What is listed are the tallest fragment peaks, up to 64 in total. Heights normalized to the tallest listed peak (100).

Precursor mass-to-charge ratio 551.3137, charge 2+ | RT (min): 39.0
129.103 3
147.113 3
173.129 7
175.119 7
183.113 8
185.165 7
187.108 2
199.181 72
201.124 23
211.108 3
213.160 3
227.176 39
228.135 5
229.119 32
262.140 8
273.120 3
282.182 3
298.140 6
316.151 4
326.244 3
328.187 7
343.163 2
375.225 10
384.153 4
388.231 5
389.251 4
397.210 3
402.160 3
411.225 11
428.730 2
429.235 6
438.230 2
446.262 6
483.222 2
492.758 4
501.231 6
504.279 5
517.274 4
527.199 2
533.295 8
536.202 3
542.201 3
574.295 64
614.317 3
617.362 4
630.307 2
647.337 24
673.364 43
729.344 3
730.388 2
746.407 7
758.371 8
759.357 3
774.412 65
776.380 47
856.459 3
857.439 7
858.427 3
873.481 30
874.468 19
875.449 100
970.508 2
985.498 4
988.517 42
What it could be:
1) LLVENSALDK (confident)
Chemical formula: C48H84N12O17
Precursor error: +4.6 ppm
Bond coverage: 8 of 9
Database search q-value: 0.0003
Ion assignments:
129.103	y1-H2O
147.113	y1
185.165	int LV-CO
199.181	a2
213.160	int LV
227.176	b2
262.140	y2
273.120	int NSA
326.244	b3
343.163	int VEN
375.225	y3
402.160	int ENSA
429.235	y4-NH3
438.230	y8++
446.262	y4
533.295	y5
630.307	y6-NH3
647.337	y6
758.371	y7-H2O
759.357	y7-NH3
776.380	y7
857.439	y8-H2O
858.427	y8-NH3
875.449	y8
Another precursor seems to contribute: IDVTVGENVR (2+), giving y1 175.119, b2 229.119, b3 328.187, y3 388.231, y4 517.274, y5 574.295, y6 673.364, y7 774.412, y8 873.481

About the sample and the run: In terms of species, the sample is from Moorella thermoacetica ATCC 39073. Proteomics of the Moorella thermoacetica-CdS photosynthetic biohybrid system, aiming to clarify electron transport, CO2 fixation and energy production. Conditions of this sample: strain: ATCC 39073. Proteins were proteolysed with trypsin. Which instrument and fragmentation? Orbitrap Fusion Lumos and HCD.